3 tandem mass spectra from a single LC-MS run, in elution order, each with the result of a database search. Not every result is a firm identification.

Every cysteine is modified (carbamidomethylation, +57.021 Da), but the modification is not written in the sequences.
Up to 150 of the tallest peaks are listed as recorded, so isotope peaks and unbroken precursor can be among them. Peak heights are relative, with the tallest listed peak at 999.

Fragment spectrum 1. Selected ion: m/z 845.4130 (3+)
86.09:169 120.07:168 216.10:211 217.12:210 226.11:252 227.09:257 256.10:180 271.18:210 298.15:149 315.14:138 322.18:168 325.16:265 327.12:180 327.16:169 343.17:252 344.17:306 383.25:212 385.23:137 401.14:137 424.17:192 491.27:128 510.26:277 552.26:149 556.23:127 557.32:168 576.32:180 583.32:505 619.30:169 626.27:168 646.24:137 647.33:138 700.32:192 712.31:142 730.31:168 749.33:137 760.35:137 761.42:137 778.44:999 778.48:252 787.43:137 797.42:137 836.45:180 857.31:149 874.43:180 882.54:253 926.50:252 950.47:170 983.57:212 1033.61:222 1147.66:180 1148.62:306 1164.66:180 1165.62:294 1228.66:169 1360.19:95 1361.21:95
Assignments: no assignments
Proposed peptide: unidentified

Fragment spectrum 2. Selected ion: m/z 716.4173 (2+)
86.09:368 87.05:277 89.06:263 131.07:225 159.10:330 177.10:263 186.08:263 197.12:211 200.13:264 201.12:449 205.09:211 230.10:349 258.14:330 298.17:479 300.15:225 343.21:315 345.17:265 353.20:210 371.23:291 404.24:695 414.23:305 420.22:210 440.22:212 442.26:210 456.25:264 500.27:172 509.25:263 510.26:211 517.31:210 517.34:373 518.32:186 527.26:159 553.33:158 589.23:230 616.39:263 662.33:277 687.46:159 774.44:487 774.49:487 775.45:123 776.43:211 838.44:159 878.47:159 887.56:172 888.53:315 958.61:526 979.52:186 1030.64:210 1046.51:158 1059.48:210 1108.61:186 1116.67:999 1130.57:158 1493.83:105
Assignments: no assignments
Proposed peptide: unidentified

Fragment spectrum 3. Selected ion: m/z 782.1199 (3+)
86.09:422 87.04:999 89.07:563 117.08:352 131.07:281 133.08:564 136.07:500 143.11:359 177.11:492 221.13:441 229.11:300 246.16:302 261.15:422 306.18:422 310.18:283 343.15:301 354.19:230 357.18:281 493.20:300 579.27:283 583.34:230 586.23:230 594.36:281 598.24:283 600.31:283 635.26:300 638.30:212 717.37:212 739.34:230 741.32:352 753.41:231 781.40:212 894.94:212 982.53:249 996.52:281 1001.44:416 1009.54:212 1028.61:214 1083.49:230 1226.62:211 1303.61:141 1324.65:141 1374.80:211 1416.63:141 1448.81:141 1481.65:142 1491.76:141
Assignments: no assignments
Proposed peptide: no peptide assigned

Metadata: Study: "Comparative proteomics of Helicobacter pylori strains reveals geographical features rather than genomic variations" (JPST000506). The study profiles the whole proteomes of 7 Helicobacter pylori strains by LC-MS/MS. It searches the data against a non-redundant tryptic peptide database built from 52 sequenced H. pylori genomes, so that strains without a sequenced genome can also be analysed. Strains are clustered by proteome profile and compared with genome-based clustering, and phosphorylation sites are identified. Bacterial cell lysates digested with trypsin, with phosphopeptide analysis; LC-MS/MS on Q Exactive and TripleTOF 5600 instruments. The sample: organism: Helicobacter pylori. The proteins were cleaved with trypsin.